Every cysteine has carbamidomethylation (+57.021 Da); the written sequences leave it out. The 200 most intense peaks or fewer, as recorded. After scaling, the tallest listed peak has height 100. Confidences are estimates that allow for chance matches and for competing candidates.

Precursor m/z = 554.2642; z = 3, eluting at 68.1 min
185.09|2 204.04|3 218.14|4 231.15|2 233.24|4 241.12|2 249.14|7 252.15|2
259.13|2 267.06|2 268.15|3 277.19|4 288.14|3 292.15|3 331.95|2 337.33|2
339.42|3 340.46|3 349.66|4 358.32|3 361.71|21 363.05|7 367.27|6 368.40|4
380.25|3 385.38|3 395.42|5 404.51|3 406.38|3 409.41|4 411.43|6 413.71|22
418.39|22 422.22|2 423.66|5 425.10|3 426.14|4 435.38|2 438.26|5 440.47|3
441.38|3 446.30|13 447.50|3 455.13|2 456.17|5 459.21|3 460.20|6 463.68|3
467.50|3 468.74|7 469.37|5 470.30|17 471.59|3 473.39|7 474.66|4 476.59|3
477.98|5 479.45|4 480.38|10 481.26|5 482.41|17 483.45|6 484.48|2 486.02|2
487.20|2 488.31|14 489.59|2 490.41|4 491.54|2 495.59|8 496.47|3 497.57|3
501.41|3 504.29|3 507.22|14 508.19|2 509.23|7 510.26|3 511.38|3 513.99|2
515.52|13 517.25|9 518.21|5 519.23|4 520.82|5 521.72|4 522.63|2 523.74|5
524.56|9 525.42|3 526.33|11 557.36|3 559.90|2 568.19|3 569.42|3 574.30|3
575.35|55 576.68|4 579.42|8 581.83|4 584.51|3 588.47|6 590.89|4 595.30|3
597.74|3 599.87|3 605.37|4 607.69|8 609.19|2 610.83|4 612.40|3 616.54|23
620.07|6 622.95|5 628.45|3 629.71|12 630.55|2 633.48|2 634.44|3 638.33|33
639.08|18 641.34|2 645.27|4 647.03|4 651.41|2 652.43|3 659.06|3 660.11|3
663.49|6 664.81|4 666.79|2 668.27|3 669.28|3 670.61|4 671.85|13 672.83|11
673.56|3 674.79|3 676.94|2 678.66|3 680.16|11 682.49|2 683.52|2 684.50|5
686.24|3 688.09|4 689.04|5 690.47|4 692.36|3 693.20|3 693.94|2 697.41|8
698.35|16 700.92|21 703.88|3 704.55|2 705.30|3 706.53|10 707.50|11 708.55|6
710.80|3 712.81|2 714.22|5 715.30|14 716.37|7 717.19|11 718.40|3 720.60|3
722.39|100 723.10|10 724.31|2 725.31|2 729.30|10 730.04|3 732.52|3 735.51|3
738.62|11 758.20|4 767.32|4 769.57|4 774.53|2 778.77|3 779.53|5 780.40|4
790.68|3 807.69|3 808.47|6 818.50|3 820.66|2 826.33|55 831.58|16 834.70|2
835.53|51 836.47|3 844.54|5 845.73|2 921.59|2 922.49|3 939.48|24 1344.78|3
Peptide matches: {"[Formyl]-FTEEYQLFEELGK": "40%", "FT[Formyl]EEYQLFEELGK": "25%", "none of these": "35%"}
Observed mass: 1659.771 Da
Fragment annotation (top candidate):
277.19 b2
361.71 y6++
413.71 b6++
418.39 y7++
446.30 y4
470.30 b7++
482.41 y8++
507.22 a4
517.25 b4-H2O
575.35 y5
698.35 b5
722.39 y6
729.30 b11++
826.33 b6
835.53 y7
836.47 y7 13C
939.48 b7

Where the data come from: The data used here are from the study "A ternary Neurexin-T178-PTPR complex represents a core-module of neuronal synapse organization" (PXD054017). The study's record names Mus musculus and Rattus norvegicus. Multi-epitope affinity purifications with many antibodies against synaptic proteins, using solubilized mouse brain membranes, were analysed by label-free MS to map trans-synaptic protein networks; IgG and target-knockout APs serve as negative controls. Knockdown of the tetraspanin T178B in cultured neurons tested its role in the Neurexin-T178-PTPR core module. Sample conditions: material: brain membrane fraction; treatment: control IgG affinity purification; method: Orbitrap Elite, CID top10. The proteins had been digested by trypsin. Ions fragmented via CID. MS2 resolution: low (0.5 m/z tolerance).